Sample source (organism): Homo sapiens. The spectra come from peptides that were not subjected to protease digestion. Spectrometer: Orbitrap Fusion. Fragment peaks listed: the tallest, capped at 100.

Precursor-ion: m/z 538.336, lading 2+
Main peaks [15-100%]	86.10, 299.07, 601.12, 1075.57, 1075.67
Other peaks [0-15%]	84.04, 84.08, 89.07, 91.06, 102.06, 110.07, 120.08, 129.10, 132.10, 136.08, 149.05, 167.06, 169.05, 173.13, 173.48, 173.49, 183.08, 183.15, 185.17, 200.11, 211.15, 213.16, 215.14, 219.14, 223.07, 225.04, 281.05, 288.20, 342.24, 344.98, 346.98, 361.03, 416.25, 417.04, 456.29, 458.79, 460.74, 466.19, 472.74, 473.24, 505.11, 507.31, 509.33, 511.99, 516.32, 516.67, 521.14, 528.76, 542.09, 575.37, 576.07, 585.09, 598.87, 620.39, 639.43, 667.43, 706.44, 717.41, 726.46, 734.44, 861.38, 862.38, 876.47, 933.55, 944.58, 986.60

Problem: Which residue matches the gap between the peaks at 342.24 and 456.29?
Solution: A gap of 114.05 fits asparagine (N), residue mass 114.04.

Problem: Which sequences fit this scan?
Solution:
1. KLQHINPLL: 99%

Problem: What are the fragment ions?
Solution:
84.04  immonium Q-NH3
84.08  immonium K-NH3
86.10  immonium L/I
110.07  immonium H
132.10  y1
342.24  y3
416.25  b7²⁺
456.29  y4
507.31  b4
620.39  b5
706.44  y6
717.41  b6-NH3
734.44  b6
944.58  b8
1075.67  parent